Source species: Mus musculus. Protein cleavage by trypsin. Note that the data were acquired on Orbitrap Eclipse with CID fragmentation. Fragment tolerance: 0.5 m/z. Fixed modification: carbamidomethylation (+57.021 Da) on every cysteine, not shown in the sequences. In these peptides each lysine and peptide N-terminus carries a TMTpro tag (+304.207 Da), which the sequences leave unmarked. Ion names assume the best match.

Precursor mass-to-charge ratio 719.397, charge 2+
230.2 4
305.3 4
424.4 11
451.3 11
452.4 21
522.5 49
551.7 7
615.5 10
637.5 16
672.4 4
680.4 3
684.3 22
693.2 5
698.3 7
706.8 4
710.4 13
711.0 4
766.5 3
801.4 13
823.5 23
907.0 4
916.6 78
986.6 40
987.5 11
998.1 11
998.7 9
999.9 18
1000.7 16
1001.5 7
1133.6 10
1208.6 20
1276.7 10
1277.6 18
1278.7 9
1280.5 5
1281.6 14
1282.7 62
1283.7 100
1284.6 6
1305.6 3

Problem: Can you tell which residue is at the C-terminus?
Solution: Lysine [K].

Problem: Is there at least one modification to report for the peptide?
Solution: No, none.

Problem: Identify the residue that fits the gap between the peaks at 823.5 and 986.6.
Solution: The match is tyrosine (Y): gap 163.1, residue mass 163.1.

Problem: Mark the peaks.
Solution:
* 451.3 = y1+
* 522.5 = y2+
* 637.5 = y3+
* 766.5 = y4+
* 823.5 = y5+
* 986.6 = y6+
* 452.4 = b1+
* 615.5 = b2+
* 672.4 = b3+
* 801.4 = b4+
* 916.6 = b5+
* 424.4 = a1+
* 710.4 = parent-H2O++

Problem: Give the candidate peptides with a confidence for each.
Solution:
#1 FYGEDAK: very strong